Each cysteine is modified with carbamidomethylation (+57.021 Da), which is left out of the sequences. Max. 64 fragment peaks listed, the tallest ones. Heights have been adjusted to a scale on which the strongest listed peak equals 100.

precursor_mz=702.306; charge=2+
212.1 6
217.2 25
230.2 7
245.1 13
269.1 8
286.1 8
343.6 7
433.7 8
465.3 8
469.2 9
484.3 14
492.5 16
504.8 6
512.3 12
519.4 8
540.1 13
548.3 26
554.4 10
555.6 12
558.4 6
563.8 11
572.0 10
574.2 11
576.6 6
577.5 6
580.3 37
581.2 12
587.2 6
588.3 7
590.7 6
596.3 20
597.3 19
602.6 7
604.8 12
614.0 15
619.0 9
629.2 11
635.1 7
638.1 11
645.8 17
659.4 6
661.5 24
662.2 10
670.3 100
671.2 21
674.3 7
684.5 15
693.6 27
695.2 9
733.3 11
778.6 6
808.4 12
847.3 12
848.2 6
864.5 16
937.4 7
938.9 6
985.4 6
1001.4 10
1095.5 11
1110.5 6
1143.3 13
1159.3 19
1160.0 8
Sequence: LMSAHMHMGNM[Oxidation]K 0.95
Molecular formula: C56H94N18O16S4 | Share of listed intensity explained: 29% | Cleavages seen: 8 of 11 | Precursor neutral mass: 1402.597 Da | Residues the ladder does not order: S3-A4, G9-N10, M11-K12
Fragment annotation: {"y4": 465.3, "y5": 596.3, "y6": 733.3, "y7": 864.5, "y8": 1001.4, "y10": 1159.3, "y10++": 580.3, "y11++": 645.8, "b2": 245.1, "b5": 540.1, "b7": 808.4, "b10": 1110.5, "y7-NH3": 847.3, "a2": 217.2, "a5": 512.3, "y7-NH3 M+1": 848.2}

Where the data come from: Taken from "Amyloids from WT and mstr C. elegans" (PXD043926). The sample was prepared from Caenorhabditis elegans. The sample: strain: N2; genotype: wild type; material: whole worms; time: young adult; extract: amyloid enrichment (water-recovered, NaCl-precipitated insoluble fraction). The sample was digested using trypsin. Instrument = Orbitrap Fusion Lumos; fragmentation = HCD. The fragment scans are low resolution (about ±0.5 m/z).